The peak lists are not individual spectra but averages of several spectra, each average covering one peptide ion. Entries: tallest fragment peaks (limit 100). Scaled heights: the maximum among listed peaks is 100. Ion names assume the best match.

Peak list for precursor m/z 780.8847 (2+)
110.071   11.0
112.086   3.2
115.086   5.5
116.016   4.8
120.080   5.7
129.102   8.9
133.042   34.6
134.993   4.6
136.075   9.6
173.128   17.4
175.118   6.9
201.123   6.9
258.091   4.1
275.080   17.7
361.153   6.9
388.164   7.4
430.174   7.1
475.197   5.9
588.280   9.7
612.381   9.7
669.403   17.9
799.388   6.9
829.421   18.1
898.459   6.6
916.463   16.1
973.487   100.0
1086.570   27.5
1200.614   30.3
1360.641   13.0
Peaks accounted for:
ion	m/z
imm(R-NH3)	112.086
imm(C(cam))	133.042
a2	173.128
b2	201.123
int C[+57.0215]N	275.080
b3	361.153
int LC[+57.0215]N	388.164
b4	475.197
b5	588.280
y6	612.381
y7	669.403
y9-H2O	898.459
y9	916.463
y10	973.487
y11	1086.570
y12	1200.614
y13	1360.641
Proposed sequence: SLC[+57.0215]NLGSC[+57.0215]GPRIAVG [99%]
Elemental formula: C63H109N21O21S2
Monoisotopic mass: 1559.7548 Da
Cleavages seen: 7 of 14
Protein match: Keratin, type II cuticular Hb5 (KRT85, P78386)
Residues: 55-69
Organism: Homo sapiens
Residues the ladder does not order: S1-L2, S7-C8, P10-G15

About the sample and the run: organism=Homo sapiens. Peptides were fragmented with HCD.